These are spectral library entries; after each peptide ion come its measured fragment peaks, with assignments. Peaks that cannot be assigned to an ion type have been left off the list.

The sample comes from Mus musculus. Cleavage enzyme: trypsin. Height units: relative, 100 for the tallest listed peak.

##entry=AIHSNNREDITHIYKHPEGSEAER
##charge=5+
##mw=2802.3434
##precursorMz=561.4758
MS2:
110.0715(100) "H immonium",
136.0760(22) "Y immonium",
157.1333(62) "a2",
175.1196(22) "y1",
185.1277(8) "b2",
199.1067(14) "PE-CO internal",
201.0868(8) "EA internal",
227.1017(14) "PE internal",
304.1730(8) "b3-H2O",
322.1856(14) "b3",
375.1964(11) "y3",
437.6985(75) "y8²⁺",
504.2397(9) "y4",
506.2261(16) "y9²⁺",
519.2402(14) "b9²⁺",
524.6525(37) "y22⁵⁺",
524.8516(66) "y22⁵⁺ isotope",
525.0512(25) "y22⁵⁺ 2nd isotope",
525.2491(10) "y22⁵⁺ 3rd isotope",
547.2672(7) "y23⁵⁺",
626.3022(11) "b11²⁺",
648.2923(57) "y6",
685.8319(7) "b12-H2O²⁺",
694.8375(12) "b12²⁺",
708.3470(16) "y12²⁺",
777.3363(31) "y7",
874.3887(49) "y8",
1011.4465(8) "y9"
//
P(correct): 99%

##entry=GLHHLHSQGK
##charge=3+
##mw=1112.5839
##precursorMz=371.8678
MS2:
101.0711(8) "Q immonium",
110.0714(100) "H immonium",
129.1023(70) "y1-H2O",
130.0863(25) "y1-NH3",
143.1176(51) "a2",
147.1123(19) "y1",
186.1223(7) "y2-H2O",
204.1334(18) "y2",
278.6448(7) "y5²⁺",
290.1598(10) "b3-H2O",
308.1697(8) "b3",
315.1668(19) "y3-NH3",
403.7138(20) "y7²⁺",
419.2238(15) "y4",
445.2290(8) "b4",
556.2872(12) "y5",
669.3628(10) "y6"
//
P(correct): 99%